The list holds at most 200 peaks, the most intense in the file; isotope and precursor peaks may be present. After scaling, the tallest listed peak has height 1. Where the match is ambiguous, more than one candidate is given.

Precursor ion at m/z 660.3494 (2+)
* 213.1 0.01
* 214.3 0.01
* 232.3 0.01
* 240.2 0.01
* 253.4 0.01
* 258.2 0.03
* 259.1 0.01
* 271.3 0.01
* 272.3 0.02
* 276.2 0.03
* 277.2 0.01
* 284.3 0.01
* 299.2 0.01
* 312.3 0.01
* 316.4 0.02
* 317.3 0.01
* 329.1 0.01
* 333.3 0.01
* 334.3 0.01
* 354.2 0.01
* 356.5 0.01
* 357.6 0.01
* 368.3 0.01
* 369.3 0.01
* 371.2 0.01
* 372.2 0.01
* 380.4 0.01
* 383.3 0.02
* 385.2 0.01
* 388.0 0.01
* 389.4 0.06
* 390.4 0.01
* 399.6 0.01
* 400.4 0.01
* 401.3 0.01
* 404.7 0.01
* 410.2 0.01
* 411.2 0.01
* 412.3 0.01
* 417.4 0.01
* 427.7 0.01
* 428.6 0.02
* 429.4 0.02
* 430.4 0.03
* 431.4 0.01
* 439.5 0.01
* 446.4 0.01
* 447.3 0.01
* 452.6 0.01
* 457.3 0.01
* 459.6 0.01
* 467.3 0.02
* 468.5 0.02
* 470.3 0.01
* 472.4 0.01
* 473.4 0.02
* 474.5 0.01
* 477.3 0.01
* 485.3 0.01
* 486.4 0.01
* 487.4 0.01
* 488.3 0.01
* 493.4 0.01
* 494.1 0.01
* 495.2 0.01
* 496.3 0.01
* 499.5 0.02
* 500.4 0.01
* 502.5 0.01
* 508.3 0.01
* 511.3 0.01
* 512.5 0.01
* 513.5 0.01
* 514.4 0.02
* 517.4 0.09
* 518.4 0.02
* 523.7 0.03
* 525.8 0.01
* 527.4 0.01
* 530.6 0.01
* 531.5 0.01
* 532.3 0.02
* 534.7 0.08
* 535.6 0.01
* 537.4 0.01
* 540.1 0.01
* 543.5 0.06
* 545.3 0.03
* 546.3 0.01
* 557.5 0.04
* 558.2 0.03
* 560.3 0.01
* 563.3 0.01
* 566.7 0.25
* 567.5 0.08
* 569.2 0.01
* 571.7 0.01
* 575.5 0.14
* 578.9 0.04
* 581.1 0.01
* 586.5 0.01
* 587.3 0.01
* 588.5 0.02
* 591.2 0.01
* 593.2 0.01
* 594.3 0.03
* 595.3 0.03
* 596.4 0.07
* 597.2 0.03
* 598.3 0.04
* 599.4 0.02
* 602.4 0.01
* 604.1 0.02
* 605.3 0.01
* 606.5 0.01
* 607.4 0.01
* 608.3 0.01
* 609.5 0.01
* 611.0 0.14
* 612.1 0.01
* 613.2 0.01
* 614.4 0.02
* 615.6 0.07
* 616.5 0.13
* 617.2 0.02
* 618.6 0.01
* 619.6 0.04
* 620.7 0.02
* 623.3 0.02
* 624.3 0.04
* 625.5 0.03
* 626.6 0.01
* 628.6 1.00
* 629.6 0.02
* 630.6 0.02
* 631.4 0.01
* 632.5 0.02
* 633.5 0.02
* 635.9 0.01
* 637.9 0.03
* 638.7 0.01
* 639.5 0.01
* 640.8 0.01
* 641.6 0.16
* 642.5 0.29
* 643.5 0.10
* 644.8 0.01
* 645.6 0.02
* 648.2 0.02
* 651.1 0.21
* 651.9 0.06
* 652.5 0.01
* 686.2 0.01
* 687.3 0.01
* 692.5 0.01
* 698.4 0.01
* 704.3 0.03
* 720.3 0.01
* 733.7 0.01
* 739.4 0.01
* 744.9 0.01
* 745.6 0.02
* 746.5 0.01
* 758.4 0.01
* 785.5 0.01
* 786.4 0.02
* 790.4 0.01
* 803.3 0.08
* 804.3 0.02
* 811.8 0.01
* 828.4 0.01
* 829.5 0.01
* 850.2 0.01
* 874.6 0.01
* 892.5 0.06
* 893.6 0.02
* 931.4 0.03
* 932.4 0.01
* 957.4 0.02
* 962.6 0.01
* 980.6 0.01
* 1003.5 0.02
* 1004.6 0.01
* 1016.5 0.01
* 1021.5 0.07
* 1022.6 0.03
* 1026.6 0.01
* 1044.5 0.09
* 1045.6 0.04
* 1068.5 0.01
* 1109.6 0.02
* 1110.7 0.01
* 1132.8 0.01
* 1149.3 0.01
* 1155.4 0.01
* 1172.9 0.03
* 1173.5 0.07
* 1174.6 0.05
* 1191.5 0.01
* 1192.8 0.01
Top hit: VAQEM[+15.9949]EVKIEK
Certainty: 99%
Modifications: oxidation on M5; Molecular formula: C56H98N14O20S; Calculated monoisotopic mass: 1318.6803 Da; Error: +3.0 ppm; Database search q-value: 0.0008
Explained peaks: y2-H2O (258.2), y2 (276.2), y3 (389.4), y3 isotope (390.4), y4 (517.4), y4 isotope (518.4), b5-NH3 (558.2), y9(2+) or b5 (575.5), y10(2+) (611.0), y5 (616.5), parent-H2O(2+) (651.1), b6 (704.3), y6 (745.6), y6 isotope (746.5), b7 (803.3), b7 isotope (804.3), y7 (892.5), y7 isotope (893.6), b8 (931.4), b8 isotope (932.4), y8 (1021.5), y8 isotope (1022.6), b9 (1044.5), b9 isotope (1045.6), b10 (1173.5), b10 isotope (1174.6)

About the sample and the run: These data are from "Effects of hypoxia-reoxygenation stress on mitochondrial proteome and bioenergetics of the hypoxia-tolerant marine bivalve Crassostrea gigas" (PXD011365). Sample: Magallana gigas. Conditions of this sample: material: gill mitochondria. Proteolytic enzyme: trypsin. Ions fragmented via CID. Fragments were measured at unit resolution, so match them within 0.5 m/z.